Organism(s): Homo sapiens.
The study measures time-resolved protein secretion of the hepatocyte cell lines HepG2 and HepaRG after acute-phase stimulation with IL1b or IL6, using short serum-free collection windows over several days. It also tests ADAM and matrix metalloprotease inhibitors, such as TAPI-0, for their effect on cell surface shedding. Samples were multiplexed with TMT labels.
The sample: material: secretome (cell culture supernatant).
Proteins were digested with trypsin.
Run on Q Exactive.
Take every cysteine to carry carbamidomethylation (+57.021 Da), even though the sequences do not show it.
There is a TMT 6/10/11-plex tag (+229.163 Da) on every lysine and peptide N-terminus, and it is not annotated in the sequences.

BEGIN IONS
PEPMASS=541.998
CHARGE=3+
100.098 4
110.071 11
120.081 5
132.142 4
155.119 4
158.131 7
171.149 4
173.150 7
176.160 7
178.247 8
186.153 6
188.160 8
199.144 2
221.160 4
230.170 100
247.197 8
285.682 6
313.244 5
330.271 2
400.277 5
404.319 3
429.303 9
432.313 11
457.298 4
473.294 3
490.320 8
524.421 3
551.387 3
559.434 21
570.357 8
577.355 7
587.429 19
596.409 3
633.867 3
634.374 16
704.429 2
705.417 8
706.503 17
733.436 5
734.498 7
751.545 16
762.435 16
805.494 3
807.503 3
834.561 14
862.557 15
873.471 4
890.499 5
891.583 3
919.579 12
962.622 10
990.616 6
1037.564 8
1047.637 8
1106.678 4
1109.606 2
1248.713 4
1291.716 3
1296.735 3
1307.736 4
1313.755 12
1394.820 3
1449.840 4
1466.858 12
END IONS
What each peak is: 490.320 y2 +NK; 577.355 y3 +S; 634.374 y4 +G; 705.417 y5 +A; 762.435 y6 +G; 890.499 y7 +Q; 1037.564 y8 +F; 587.429 b1 +K; 734.498 b2 +F; 862.557 b3 +Q; 919.579 b4 +G; 990.616 b5 +A; 1047.637 b6 +G; 1248.713 b8 +SN; 473.294 y2-NH3; 873.471 y7-NH3; 559.434 a1; 706.503 a2; 834.561 a3; 891.583 a4; 962.622 a5; 120.081 F immonium; 230.170 cleaved tag
Peptide call: KFQGAGSNK [very high, 99%]
PTMs: only the fixed ones; Share of listed intensity explained: 59%; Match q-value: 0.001; Protein: Interleukin enhancer-binding factor 3 (ILF3, Q12906); Species: Homo sapiens; Observed mass: 1622.972 Da; Peptide ends: one end was not made by the enzyme